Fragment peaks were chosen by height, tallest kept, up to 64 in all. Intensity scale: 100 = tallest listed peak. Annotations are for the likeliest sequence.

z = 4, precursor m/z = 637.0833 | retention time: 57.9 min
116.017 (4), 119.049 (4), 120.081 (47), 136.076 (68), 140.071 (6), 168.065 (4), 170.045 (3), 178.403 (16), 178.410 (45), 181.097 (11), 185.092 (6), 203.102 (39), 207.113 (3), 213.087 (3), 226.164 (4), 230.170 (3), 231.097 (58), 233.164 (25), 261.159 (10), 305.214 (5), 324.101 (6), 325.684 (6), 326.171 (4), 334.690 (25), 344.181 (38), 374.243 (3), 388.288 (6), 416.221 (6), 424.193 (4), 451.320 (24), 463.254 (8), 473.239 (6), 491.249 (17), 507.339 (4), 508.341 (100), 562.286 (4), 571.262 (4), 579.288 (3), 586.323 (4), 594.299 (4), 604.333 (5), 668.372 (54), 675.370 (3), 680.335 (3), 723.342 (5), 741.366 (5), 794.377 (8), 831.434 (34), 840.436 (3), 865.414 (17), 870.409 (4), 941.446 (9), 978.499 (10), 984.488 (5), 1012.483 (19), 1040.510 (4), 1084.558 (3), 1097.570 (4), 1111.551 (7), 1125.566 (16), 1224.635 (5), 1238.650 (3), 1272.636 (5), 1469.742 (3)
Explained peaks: 451.320 is y1, 226.164 is y1++, 508.341 is y2, 668.372 is y3, 334.690 is y3++, 831.434 is y4, 416.221 is y4++, 231.097 is b2, 344.181 is b3, 491.249 is b4, 604.333 is b5, 675.370 is b6, 213.087 is b2-H2O, 326.171 is b3-H2O, 473.239 is b4-H2O, 586.323 is b5-H2O, 203.102 is a2, 463.254 is a4, 233.164 is int(LF-CO), 261.159 is int(LF), 324.101 is int(YC[Carbamidomethyl]), 374.243 is int(LFI), 424.193 is int(HTGQ), 120.081 is immonium F, 136.076 is immonium Y, 305.214 is whole tag
Hits: {"TELFIAAEGIHTGQFVYC[Carbamidomethyl]GK[TMTpro]": "90%"}
Monoisotopic mass: 2544.3007 Da; Explained intensity: 69%; Bond coverage: 9 of 19; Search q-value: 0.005; From protein: Large ribosomal subunit protein uL2 (RPL8, P62917); Location: 73-92; Neutral mass: 2544.304 Da; Order not fixed by the main ion series: T1-E2, A7-V16

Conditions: Species: Homo sapiens. The proteins were cleaved with trypsin. Acquired on Orbitrap Fusion Lumos with HCD.